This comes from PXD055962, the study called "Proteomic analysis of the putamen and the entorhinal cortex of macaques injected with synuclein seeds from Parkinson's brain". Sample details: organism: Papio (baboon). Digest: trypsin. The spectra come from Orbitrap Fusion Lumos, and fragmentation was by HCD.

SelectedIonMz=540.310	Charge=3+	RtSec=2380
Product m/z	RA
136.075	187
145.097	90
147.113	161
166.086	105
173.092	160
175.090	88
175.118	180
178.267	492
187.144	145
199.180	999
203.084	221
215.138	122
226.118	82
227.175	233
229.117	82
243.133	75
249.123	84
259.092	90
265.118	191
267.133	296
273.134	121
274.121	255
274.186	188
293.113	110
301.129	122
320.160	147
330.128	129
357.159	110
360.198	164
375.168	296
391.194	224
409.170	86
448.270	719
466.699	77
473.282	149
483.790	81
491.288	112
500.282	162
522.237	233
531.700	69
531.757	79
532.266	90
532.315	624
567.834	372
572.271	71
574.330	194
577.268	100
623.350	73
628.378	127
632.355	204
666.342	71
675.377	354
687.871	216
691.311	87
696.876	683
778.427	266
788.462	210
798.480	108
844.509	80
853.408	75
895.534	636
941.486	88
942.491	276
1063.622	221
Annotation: y1 +R at 175.118, y2 +V at 274.186, y4 +PE at 500.282, y5 +K at 628.378, y7 +GI at 798.480, y8 +P at 895.534, y8(2+) at 448.270, y9(2+) +A at 483.790, y10 +P at 1063.622, y10(2+) at 532.315, y11(2+) +A at 567.834, y12(2+) +E at 632.355, y13(2+) +E at 696.876, b2 +II at 227.175, y12-18(2+) at 623.350, y13-18(2+) at 687.871, a2 at 199.180, int(IE-28) at 215.138, int(APG) at 226.118, int(EV) at 229.117, int(IE) at 243.133, int(EE) at 259.092, int(EEA) at 330.128
Best hit: IIEEAPAPGIKPEVR (secure, 99%)
Elemental formula: C73H123N19O22
Theoretical neutral mass: 1617.9090 Da
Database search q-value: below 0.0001
Protein match: Methylcrotonoyl-CoA carboxylase subunit alpha, mitochondrial (MCCC1, A0A096MR47)
Position in protein: 285-299
Observed mass: 1617.908 Da